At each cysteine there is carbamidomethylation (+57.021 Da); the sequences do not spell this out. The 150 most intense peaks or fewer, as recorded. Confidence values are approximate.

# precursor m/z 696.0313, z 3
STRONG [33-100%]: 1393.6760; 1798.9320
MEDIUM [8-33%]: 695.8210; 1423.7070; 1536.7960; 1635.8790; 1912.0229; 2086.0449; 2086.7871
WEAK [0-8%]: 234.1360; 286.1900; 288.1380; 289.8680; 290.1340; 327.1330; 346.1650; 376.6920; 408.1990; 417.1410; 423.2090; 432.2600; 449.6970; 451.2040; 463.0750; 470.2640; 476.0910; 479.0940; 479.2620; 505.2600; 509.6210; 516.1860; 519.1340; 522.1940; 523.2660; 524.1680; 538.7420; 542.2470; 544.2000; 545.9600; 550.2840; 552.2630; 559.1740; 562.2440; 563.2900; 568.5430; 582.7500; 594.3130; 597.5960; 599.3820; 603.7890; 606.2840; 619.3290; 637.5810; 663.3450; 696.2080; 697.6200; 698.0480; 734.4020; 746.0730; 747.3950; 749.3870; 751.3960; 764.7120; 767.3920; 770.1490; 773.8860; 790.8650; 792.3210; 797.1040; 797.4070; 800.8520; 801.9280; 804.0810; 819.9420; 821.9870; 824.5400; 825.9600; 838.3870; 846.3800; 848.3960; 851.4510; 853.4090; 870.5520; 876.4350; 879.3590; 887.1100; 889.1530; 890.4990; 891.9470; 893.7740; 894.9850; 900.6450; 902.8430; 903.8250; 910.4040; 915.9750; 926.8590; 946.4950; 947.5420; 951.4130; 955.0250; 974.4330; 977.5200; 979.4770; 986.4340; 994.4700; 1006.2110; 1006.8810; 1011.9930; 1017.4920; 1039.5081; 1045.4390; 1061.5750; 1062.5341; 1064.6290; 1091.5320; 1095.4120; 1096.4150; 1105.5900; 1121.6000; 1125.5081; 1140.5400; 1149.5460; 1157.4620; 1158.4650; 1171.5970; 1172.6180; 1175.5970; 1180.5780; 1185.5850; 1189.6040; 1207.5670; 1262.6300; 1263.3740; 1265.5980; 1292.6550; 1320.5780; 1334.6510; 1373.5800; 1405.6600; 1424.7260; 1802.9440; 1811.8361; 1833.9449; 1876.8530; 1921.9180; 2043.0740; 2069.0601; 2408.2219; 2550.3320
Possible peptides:
  (carb)-MLYVIYAQDKADSLEKR - very low, 35%
Observed mass: 2085.072 Da
Marked peaks:
- y2-17, 286.1900
- b2, 288.1380
- a3, 423.2090
- y3, 432.2600
- b3, 451.2040
- y14(3+), 545.9600
- b5, 663.3450
- y6, 747.3950
- y9, 1061.5750
- b9, 1140.5400
- y10-18, 1171.5970
- y10, 1189.6040
- y12, 1423.7070
- y13, 1536.7960
- y14, 1635.8790
- y15, 1798.9320
- y16, 1912.0229

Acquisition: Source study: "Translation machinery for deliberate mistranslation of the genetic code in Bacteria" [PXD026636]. The origin of the sample is Escherichia coli. Recorded for this sample: material: affinity-purified GFP-mCherry reporter protein; extract: trypsin and chymotrypsin digest. The protease here was trypsin. Instrument used: timsTOF Pro.